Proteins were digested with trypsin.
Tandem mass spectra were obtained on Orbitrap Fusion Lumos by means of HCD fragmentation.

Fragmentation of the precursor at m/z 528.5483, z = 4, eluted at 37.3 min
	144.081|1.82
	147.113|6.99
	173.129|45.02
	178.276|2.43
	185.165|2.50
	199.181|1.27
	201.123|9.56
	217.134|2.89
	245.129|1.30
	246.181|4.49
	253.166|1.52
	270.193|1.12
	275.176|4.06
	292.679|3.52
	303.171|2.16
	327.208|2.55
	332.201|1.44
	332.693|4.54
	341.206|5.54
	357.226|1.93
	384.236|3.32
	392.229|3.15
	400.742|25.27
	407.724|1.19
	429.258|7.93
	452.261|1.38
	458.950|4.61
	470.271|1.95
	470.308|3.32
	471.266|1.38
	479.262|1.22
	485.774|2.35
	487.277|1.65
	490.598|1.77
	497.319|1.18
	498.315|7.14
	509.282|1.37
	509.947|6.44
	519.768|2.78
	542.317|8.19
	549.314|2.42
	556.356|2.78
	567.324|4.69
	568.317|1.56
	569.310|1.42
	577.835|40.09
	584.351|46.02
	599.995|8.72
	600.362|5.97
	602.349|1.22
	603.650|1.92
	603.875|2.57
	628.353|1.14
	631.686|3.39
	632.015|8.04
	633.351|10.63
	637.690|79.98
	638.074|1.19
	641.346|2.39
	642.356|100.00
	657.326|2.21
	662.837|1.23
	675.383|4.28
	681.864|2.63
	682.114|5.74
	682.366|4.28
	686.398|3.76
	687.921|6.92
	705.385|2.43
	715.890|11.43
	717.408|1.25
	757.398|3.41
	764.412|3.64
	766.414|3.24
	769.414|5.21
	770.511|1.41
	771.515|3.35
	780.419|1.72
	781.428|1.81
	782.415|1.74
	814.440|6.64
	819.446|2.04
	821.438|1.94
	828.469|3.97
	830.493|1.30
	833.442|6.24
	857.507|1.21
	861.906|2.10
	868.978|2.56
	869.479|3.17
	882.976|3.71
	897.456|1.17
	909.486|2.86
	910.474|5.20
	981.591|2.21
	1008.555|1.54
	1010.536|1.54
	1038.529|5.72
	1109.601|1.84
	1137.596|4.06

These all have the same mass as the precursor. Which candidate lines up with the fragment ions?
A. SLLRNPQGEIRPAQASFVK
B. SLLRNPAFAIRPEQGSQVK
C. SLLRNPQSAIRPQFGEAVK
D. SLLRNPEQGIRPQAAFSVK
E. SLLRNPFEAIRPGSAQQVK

Answer: E

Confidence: very strong
Marked peaks:
642.356: y12(2+)
637.690: y17(3+)
584.351: b5
173.129: a2
577.835: y11(2+)
715.890: y13(2+)
633.351: y12-18(2+)
201.123: b2
599.995: y16(3+)
542.317: y10(2+)
147.113: y1
814.440: y8
509.947: y14(3+)
341.206: b6(2+)
567.324: b5-17
332.693: b6-17(2+)
246.181: y2
675.383: y18(3+)
828.469: b7
764.412: y14(2+)
292.679: b5(2+)
470.308: b4
384.236: int(LRN)
869.479: b16(2+)
217.134: int(PF-28)
556.356: a5
485.774: y9(2+)
470.271: int(EAIR)
821.438: y15(2+)
1010.536: b9-18
332.201: b6-18(2+)
245.129: int(PF)
717.408: b13-18(2+)
479.262: b8(2+)
407.724: y8(2+)
497.319: int(LLRN)
270.193: int(LR)